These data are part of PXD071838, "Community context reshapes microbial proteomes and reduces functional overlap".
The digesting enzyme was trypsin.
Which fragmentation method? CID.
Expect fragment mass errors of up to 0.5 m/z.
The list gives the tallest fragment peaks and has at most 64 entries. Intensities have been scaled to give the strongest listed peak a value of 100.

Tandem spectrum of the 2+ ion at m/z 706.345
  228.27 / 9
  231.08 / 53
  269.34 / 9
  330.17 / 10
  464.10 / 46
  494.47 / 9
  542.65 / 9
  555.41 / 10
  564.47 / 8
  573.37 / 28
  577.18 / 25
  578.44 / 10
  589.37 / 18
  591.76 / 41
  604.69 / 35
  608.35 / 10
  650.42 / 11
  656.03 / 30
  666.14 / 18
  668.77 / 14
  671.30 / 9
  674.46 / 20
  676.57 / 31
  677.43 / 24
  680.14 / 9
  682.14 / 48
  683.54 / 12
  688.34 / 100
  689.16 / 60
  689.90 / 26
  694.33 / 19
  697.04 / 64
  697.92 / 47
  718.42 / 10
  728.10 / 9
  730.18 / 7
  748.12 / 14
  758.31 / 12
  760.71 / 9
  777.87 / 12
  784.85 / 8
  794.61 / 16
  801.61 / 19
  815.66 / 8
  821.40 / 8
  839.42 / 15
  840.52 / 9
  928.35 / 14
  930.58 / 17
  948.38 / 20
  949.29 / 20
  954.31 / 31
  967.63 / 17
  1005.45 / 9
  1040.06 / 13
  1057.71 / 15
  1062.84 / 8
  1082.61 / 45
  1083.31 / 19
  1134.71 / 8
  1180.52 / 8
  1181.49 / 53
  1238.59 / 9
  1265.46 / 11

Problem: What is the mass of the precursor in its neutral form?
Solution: 1410.675 Da [(m/z − 1.00728) × 2].

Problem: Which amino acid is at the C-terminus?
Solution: Lysine (K).

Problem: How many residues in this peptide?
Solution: The peptide is 12 residues long.

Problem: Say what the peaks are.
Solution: {"parent-18^2+": 697.04, "b2": 231.08, "y10": 1181.49, "y4": 464.10, "y9": 1082.61, "y10^2+": 591.76, "y6": 676.57, "y8": 954.31, "y11^2+": 656.03, "b5": 573.37, "y5": 577.18, "b8": 948.38, "y7": 839.42, "b11": 1265.46, "b3": 330.17, "y7 isotope": 840.52, "y7-18": 821.40}

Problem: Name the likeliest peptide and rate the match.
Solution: TEVQDYVIDAMK, 99%

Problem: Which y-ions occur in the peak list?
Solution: y4, y5, y6, y7, y8, y9, y10 and y11.

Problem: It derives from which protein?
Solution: alpha-galactosidase (SAMN02745229_01503, A0A1M5YI90, Butyrivibrio fibrisolvens), residues 487 to 498.

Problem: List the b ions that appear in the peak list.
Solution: b2, b3, b5, b8 and b11.